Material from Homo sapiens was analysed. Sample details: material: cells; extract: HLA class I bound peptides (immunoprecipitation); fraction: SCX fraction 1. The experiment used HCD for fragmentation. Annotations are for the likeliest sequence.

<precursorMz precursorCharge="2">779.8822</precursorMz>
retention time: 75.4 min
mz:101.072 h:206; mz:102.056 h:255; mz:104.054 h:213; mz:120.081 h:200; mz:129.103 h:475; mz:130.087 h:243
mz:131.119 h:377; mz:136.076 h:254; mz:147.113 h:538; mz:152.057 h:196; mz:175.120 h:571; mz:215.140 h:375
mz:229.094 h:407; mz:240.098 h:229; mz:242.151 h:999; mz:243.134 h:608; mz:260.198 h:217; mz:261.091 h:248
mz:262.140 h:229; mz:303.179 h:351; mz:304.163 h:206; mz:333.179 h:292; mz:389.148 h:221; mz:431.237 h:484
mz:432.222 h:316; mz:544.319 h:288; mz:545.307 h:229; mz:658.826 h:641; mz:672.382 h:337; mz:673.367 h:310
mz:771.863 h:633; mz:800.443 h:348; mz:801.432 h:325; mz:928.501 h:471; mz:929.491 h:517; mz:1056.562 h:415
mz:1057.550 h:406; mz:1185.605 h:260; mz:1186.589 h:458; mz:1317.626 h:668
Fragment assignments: imm. Q = 101.07; imm. E = 102.06; imm. M = 104.05; y1 = 175.12; b2 = 242.15; y2 = 303.18; int. QME = 389.15; y3 = 431.24; y4 = 544.32; y5 = 672.38; y6 = 800.44; y7 = 928.50; y8 = 1057.55; y9 = 1186.59; y10 = 1317.63
Putative IDs:
1. LQMEQ[Deamidated]QQQLQQR - 35%
2. LQMEQQQQLQ[Deamidated]QR - 20%
3. LQMEQQQQLQQ[Deamidated]R - 15%
4. LQMEQQ[Deamidated]QQLQQR - 15%
Too few site-determining ions to place the modification firmly.
From protein: Mitochondrial import receptor subunit TOM22 homolog (TOMM22, Q9NS69); Location: 106-117; Protein's organism: Homo sapiens